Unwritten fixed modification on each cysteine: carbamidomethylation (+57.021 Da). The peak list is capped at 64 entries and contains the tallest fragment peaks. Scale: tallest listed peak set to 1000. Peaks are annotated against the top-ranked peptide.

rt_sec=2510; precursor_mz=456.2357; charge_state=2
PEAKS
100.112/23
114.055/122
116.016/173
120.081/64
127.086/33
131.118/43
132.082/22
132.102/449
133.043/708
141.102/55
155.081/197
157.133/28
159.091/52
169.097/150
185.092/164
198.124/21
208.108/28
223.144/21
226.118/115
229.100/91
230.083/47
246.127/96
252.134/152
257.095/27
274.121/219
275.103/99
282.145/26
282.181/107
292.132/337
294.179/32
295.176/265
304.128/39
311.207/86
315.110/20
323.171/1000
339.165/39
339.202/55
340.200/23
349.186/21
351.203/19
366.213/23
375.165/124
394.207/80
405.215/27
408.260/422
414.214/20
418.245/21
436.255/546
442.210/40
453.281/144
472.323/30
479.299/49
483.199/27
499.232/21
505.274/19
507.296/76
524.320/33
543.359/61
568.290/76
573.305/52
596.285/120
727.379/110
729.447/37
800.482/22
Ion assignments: 132.102 = y1, 292.132 = y2, 405.215 = y3, 573.305 = y5, 727.379 = y7, 114.055 = b1, 185.092 = b2, 282.145 = b3, 339.165 = b4, 274.121 = y2-18, 133.043 = imm(C(cam))
Top candidate: (+42.01)-AAPGPALCL
Match confidence: 0.99
Other candidates: -
Modifications: acetylation on the N-terminus
Elemental formula: C40H66N10O12S
Calculated monoisotopic mass: 910.4582 Da
Precursor error: -1.5 ppm
Matched intensity: 30%
Bonds covered: 7 of 8
Protein: Phosphomannomutase 2 (PMM2, O15305)
Protein positions: 2-10
Neutral mass: 910.457 Da

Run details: Species of origin: Homo sapiens. The sample: run type: fraction series; strain: MHCC97H; material: cells; health: hepatocellular carcinoma; method: Q Exactive, data-dependent LC-MS/MS. Peptides were fragmented with HCD.